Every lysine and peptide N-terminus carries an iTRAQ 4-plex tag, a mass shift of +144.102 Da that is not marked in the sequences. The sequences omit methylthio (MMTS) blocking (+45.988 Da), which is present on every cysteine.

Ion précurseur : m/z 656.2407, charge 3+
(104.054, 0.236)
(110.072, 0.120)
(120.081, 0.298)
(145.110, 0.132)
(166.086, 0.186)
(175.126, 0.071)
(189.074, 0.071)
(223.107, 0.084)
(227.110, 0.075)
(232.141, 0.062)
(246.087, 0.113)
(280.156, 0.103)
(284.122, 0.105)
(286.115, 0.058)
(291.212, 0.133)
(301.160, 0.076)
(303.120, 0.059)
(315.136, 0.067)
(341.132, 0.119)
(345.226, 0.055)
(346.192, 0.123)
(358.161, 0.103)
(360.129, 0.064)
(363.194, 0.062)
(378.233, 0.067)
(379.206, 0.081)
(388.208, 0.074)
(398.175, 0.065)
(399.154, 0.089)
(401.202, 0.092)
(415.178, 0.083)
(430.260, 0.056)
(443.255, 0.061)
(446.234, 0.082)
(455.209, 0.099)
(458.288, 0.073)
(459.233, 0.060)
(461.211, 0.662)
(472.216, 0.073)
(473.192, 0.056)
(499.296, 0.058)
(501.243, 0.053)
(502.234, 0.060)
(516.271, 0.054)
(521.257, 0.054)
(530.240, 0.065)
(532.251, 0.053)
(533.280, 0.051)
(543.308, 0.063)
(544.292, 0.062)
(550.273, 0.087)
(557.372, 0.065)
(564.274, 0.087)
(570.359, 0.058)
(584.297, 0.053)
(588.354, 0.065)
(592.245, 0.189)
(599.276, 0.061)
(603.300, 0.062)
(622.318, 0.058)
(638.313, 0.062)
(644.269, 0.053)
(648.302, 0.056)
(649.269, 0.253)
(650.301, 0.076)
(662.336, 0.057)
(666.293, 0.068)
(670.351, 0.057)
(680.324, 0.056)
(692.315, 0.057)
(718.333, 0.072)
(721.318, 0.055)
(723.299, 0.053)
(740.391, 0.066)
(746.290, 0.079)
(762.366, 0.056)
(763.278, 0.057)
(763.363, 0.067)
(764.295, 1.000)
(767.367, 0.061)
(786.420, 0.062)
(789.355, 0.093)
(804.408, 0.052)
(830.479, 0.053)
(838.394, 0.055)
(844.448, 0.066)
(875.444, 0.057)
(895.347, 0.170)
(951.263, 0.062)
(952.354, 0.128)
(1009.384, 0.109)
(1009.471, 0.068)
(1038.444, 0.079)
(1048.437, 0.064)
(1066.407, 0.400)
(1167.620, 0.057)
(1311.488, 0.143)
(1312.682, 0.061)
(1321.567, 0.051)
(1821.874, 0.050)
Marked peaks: 166.086 is y1 +F; 223.107 is y2 +G; 232.141 is b1 +S; 461.211 is b4 +GGD; 592.245 is b5 +M; 649.269 is b6 +G; 764.295 is b7 +D; 895.347 is b8 +M; 952.354 is b9 +G; 1009.384 is b10 +G; 1066.407 is b11 +G; 1311.488 is b14 +MGG; 746.290 is b7-H2O; 104.054 is imm. M; 120.081 is imm. F; 145.110 is intact tag
Call: SGGDMGDMGGGMGGMGGMGGF (almost certain)
Modifications: only the fixed ones; Chemical formula: C73[13C]3H119N22[15N]O28S5; Monoisotopic mass: 1965.7269 Da; Mass error: -13.5 ppm; Matched intensity: 42%; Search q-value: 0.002; Species: Acidithiobacillus ferrooxidans

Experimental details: Organism of origin: Acidithiobacillus ferrooxidans ATCC 53993. The sample: strain: ATCC 53993; material: cells; itraq mix: control (114), adapted to 100 mM CdSO4 (115), 60 min shock in 75 mM CdSO4 (116). The enzyme used for digestion was trypsin. The measurements were made on TripleTOF 5600.